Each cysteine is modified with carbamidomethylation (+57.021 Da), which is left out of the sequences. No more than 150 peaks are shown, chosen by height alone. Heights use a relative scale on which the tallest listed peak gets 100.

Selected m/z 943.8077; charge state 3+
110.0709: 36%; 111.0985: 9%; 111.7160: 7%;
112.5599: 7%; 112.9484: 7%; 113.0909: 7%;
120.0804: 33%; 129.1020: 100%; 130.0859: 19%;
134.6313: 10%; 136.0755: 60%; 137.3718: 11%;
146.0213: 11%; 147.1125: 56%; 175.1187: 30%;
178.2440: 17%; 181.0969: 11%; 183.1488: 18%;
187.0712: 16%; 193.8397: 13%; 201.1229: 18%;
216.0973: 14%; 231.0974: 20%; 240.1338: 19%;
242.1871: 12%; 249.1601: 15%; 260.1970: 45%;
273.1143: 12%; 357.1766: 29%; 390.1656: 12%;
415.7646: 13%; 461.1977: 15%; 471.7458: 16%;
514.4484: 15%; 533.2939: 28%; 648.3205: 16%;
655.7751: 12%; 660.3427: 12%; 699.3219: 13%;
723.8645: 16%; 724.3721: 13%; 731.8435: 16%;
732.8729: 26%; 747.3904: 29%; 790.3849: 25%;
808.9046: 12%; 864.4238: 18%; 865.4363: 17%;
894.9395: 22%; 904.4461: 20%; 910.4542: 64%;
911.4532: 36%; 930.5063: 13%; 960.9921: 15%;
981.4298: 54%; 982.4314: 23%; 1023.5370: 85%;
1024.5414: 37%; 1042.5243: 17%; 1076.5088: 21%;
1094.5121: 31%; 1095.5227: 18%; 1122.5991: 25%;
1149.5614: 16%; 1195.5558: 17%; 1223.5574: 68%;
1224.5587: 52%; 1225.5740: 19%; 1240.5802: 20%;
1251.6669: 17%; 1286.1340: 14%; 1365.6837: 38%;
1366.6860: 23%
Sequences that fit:
1. EEGEPRPADIEKLDQVLYVDASDLK (99%)
PTMs: none
Error: -2.4 ppm
Bonds covered: 13 of 24
Neutral mass: 2828.401 Da
Order taken from the database: E1-D9, K12-L13, A21-D23
Explained peaks: 129.1020 -> y1-H2O, 130.0859 -> y1-NH3, 136.0755 -> Imm-Y, 147.1125 -> y1, 187.0712 -> int. EG, 231.0974 -> a2, 242.1871 -> y2-H2O, 260.1970 -> y2, 357.1766 -> int. LDQ, 533.2939 -> y5, 648.3205 -> y6, 723.8645 -> b13-H2O++, 724.3721 -> b13-H2O++ 13C, 732.8729 -> b13++, 747.3904 -> y7, 790.3849 -> b14++, 894.9395 -> b16-H2O++, 910.4542 -> y8, 911.4532 -> y8 13C, 981.4298 -> b9, 982.4314 -> b9 13C, 1023.5370 -> y9, 1024.5414 -> y9 13C, 1076.5088 -> b10-H2O, 1094.5121 -> b10, 1095.5227 -> b10 13C, 1122.5991 -> y10, 1195.5558 -> a11, 1223.5574 -> b11, 1224.5587 -> b11 13C, 1365.6837 -> y12, 1366.6860 -> y12 13C

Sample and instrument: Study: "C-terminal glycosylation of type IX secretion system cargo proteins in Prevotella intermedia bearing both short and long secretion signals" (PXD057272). Source organism: Prevotella intermedia ATCC 25611 = DSM 20706. Sample details: strain: ATCC 25611; medium: brain-heart infusion and tryptic soy broth with hemin, vitamin K and cysteine; time: 24 h growth. Proteolysis: trypsin. Instrument used: Orbitrap Fusion Lumos.